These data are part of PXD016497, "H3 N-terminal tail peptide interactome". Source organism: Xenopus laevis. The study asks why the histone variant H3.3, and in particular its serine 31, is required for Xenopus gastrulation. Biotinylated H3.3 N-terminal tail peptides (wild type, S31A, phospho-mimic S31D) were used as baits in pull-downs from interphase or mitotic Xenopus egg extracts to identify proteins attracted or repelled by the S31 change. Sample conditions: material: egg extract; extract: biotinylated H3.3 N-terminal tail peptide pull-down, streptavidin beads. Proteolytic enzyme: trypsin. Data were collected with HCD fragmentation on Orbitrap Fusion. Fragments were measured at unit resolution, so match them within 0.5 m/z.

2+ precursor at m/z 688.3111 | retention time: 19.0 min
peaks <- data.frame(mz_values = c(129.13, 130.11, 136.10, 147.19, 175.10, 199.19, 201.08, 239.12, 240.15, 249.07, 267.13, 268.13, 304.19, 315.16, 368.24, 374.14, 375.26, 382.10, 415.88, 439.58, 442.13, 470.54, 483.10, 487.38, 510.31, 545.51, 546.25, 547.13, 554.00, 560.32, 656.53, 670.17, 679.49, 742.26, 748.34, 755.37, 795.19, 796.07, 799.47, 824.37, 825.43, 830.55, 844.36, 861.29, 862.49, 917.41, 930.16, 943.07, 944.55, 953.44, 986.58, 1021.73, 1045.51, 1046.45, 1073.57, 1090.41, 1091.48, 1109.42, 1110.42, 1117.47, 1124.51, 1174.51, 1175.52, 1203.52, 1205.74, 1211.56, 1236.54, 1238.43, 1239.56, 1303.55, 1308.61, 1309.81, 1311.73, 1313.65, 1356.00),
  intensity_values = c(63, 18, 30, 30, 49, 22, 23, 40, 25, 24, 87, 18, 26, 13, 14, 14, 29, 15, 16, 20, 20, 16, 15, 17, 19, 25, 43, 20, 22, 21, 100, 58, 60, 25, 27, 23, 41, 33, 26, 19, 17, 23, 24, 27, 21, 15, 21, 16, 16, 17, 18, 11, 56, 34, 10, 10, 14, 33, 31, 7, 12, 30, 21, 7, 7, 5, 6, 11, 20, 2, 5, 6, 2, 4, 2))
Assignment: HETM(ox)ISDLEER
Conf.: almost certain
Mods: oxidation on M4
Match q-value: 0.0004
Measured neutral mass: 1374.608 Da
Order not shown by the fragments: S6-D7, L8-E9
Peak assignments:
- y(1), 175.10
- y(2), 304.19
- y(4), 546.25
- y(6), 748.34
- y(7), 861.29
- y(9), 1109.42
- y(10), 1238.43
- b(2), 267.13
- b(3), 368.24
- b(7)^2+, 415.88
- y(7)-NH3, 844.36
- y(9)-H2O, 1091.48
- b(2)-H2O, 249.07
- a(2), 239.12
- prec-H2O^2+, 679.49
- y(4) isotope, 547.13